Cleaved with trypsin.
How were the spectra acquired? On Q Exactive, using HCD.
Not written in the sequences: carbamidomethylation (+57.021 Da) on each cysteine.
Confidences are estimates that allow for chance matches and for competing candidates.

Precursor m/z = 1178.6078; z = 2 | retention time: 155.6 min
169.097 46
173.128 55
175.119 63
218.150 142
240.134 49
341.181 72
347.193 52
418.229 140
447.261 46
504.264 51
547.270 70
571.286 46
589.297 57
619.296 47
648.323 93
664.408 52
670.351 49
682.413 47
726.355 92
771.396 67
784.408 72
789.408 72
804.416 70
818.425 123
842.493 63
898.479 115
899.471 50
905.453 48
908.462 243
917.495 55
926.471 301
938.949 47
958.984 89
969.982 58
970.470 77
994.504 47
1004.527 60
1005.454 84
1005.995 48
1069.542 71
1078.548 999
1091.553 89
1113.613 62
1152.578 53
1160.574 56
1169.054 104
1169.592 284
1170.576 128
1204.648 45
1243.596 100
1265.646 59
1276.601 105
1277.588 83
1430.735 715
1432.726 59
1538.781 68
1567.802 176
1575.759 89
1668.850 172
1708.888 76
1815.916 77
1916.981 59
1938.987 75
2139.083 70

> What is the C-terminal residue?
Lysine, written K.

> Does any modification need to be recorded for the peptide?
No, none.

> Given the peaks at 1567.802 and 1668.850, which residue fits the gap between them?
Taking the difference yields 101.048, in agreement with threonine (T), residue mass 101.048.

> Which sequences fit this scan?
SIPAATFTHPEISSVGLTEAEAK (confidence 0.99)

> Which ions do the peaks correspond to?
169.10 [int. PA] | 173.13 [a2] | 218.15 [y2] | 240.13 [int. PAA] | 341.18 [int. PAAT] | 347.19 [y3] | 418.23 [y4] | 547.27 [y5] | 589.30 [int. PAATFT] | 648.32 [y6] | 670.35 [b7-H2O] | 771.40 [b8-H2O] | 784.41 [y15++] | 789.41 [b8] | 818.43 [y8] | 898.48 [a9] | 899.47 [y9-H2O] | 908.46 [y17++] | 917.50 [y9] | 926.47 [b9] | 958.98 [y18++] | 969.98 [b19++] | 994.50 [y19++] | 1004.53 [y10] | 1069.54 [y21-H2O++] | 1078.55 [y21++] | 1091.55 [y11] | 1152.58 [b11] | 1169.59 [prec-H2O++] | 1204.65 [y12] | 1265.65 [b12] | 1430.74 [y14] | 1538.78 [b15] | 1567.80 [y15] | 1668.85 [y16] | 1708.89 [b17] | 1815.92 [y17] | 1916.98 [y18] | 1938.99 [b19] | 2139.08 [b21]

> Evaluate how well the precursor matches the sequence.
The error is +2.2 ppm, given a calculated m/z of 1178.6052.